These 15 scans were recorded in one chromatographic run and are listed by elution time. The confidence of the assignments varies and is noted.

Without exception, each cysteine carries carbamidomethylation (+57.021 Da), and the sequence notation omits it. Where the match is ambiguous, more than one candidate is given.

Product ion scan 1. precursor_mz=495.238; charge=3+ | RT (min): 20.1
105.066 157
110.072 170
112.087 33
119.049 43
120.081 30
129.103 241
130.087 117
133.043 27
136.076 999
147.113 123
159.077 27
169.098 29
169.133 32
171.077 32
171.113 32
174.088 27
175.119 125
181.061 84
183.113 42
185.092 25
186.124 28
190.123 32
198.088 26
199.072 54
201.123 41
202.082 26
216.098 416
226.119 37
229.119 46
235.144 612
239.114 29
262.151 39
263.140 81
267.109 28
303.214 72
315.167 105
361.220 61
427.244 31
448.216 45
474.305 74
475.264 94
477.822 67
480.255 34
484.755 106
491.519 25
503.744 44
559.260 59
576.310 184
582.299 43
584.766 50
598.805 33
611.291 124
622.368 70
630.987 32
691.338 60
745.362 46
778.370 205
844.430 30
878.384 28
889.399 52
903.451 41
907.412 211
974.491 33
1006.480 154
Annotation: imm Y 136.076 | a2 235.144 | int(SQ) 216.098 | y1-H2O 129.103 | y8 907.412 | y7 778.370 | y5 576.310 | y9 1006.480 | y11^2 611.291 | y1 147.113 | y1-NH3 130.087 | int(VSQ) 315.167 | y4 475.264 | b2 263.140 | y2 303.214 | y6 691.338 | y10-NH3^2 559.260 | y8-H2O 889.399 | int(VE) 229.119 | y9^2 503.744 | int(VE-CO) 201.123 | imm R-NH3 112.087 | int(TG) 159.077 | int(SQ-H2O) 198.088
Best match: YVSQVESDTGDRK - firm, 99%

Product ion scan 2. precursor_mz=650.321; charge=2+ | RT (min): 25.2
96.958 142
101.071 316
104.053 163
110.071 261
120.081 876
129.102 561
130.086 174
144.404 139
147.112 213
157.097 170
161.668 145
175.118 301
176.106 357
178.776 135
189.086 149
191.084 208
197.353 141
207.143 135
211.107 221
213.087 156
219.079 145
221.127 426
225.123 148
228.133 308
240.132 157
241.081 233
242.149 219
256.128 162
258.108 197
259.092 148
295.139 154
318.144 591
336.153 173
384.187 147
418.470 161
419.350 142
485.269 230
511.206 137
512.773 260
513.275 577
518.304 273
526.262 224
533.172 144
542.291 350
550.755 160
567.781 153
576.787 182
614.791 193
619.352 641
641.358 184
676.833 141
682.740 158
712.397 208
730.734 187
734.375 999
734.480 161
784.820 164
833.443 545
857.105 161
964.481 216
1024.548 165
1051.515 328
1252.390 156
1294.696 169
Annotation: y6 734.375 | imm F 120.081 | y5 619.352 | b3-H2O 318.144 | y7 833.443 | a2 221.127 | y9 1051.515 | y1 175.118 | y4 518.304 | y9^2 526.262 | y8 964.481 | y10^2 576.787 | b3 336.153 | imm M 104.053 | y10-H2O^2 567.781
Best match: FTSMVDTTNKR - firm, 99%
Apparently also in the isolation window: SSVPSQAVGPGPSK [z=2] - y1 147.112 | y5 485.269 | y6 542.291 | y7 641.358 | y8 712.397

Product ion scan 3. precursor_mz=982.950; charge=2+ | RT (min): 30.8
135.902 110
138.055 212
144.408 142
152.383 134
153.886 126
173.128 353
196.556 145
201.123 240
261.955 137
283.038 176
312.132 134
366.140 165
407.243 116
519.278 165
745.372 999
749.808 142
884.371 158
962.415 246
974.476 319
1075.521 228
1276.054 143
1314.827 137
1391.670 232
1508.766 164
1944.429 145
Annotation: y7 745.372 | a2 173.128 | y9 974.476 | b2 201.123 | y13 1391.670 | y10 1075.521 | y5 519.278
Best match: SIEDESTQTTQPETAEAK - good, 90%

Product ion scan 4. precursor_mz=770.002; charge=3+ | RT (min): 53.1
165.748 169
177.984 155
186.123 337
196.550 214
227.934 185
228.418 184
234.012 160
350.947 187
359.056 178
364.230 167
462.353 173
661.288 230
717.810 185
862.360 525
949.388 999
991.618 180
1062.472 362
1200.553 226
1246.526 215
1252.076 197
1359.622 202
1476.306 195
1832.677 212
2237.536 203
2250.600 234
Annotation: y10 949.388 | y9 862.360 | y11 1062.472 | y6 661.288 | b13 1246.526 | b14 1359.622 | y15-NH3^2 717.810
Best match: GANFGGTDHGGFQISGGSGEQGDR - tentative, 60%

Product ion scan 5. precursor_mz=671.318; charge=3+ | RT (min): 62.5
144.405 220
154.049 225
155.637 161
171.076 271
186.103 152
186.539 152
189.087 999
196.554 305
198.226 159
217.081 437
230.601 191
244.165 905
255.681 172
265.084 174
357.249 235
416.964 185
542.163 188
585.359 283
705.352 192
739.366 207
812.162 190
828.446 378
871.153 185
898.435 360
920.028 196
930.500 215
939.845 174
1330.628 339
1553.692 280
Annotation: a2 189.087 | y2 244.165 | b2 217.081 | y7 828.446 | y17^2 898.435 | y12 1330.628 | y5 585.359 | y3 357.249
Best match: SEGGTIHCGEGVDQLDLPK - good, 90%

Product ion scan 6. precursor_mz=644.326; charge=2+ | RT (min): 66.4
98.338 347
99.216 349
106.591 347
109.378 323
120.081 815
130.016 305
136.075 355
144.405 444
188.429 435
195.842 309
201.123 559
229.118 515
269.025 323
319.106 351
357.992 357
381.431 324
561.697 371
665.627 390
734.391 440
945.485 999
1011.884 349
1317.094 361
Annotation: y8 945.485 | imm F 120.081 | a2 201.123 | b2 229.118 | y6 734.391
Best match: DLNPNVNAFQR - good, 90%

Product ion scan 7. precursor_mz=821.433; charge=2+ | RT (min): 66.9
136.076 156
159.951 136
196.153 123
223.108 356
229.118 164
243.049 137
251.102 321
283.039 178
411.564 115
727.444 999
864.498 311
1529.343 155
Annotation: y6 727.444 | a2 223.108 | b2 251.102 | y7 864.498 | int(VE) 229.118 | imm Y 136.076
Best match: SYVEEGLHPQTIIR - tentative, 60%

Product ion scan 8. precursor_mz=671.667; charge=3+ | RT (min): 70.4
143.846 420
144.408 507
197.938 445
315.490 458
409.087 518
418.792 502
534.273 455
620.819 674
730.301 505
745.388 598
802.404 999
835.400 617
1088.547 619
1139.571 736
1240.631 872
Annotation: y7 802.404 | y11 1240.631 | y10 1139.571 | y11^2 620.819 | y6 745.388
Best match: EELSSQVTSLHGALEQER - tentative, 60%

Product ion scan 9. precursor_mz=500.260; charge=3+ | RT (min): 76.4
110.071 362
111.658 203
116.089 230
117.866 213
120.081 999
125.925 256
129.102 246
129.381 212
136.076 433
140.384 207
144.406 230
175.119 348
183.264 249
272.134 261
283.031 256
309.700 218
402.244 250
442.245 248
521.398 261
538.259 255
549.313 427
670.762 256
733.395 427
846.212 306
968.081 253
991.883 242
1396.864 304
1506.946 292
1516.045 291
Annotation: imm F 120.081 | y4 549.313 | y6 733.395 | imm H 110.071 | y1 175.119 | y2-NH3 272.134 | b5 538.259 | y3 402.244
Best match: TADHLIDPSFINR - good, 90%

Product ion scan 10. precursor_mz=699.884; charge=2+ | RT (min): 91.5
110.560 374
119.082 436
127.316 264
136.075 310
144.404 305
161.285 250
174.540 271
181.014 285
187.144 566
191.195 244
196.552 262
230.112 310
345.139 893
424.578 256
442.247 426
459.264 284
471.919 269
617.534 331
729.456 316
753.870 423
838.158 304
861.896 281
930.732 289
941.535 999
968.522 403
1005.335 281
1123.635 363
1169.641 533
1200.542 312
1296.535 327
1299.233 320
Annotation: y9 941.535 | b3 345.139 | y11 1169.641 | y7 729.456 | b2 230.112
Best match: TQDLPDVVVAVSR - good, 90%

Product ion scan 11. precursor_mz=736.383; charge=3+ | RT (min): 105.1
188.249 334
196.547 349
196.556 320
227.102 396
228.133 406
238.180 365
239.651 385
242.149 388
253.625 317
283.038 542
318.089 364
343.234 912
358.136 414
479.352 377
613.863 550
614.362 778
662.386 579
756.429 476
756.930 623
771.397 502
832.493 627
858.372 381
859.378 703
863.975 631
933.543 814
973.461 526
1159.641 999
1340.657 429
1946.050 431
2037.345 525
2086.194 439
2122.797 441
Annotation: y11 1159.641 | y3 343.234 | y9 933.543 | y8 832.493 | y6 662.386 | b8 771.397
Best match: VTTNIGNAYNPETGIFTAPVK - good, 90%

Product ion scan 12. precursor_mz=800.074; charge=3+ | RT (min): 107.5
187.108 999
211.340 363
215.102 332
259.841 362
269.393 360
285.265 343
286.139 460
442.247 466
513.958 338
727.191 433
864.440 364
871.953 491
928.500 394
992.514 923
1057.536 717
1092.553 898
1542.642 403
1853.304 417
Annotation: a2 187.108 | y17^2 992.514 | y19^2 1092.553 | b16^2 871.953 | b3 286.139 | b2 215.102
Best match: DVAEEIGSYRPVIEALHEQSR - tentative, 60%

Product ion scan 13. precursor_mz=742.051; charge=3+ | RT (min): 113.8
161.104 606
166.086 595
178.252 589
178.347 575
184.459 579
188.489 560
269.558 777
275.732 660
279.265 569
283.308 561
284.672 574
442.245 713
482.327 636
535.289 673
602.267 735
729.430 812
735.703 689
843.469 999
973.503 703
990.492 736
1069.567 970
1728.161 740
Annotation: y7 843.469 | y9 1069.567 | y6 729.430 | b9-H2O 990.492 | y9^2 535.289
Best match: EQLAHSQTLFPENPSVWLK - tentative, 60%

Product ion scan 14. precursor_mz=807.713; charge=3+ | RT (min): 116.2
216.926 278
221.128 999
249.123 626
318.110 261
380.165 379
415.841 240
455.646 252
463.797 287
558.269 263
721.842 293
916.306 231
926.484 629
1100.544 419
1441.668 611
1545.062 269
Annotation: a2 221.128 | y8 926.484 | b2 249.123 | y13 1441.668 | y10 1100.544 | b3 380.165 | int(AMD) 318.110
Best match: TFMAVAMDLPDESSPYGSIHPR - tentative, 60%

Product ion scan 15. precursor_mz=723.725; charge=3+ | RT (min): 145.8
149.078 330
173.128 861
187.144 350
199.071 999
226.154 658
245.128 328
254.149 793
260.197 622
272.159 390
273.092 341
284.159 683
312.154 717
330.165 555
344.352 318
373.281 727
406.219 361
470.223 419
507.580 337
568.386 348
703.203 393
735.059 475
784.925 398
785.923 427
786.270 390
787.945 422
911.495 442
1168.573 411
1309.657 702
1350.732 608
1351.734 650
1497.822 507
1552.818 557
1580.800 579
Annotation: b2-H2O 199.071 | int(LGT-H2O) 254.149 | y3 373.281 | b3-H2O 312.154 | y11+i 1351.734 | y2 260.197 | y11 1350.732 | b3 330.165 | y12 1497.822 | y16-H2O^2 911.495 | b5-H2O 470.223 | y13^2 784.925 | int(LGT) 272.159 | y3^2 187.144
Best match: [Acetyl]-SSLGTLAFDEYGRPFIIIK - good, 90%

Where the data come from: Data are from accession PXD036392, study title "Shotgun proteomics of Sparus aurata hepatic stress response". This sample is of Sparus aurata origin. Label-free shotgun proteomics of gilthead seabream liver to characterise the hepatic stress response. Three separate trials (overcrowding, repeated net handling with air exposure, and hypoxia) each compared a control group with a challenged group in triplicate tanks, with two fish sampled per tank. The sample was digested using trypsin. Which instrument? Q Exactive.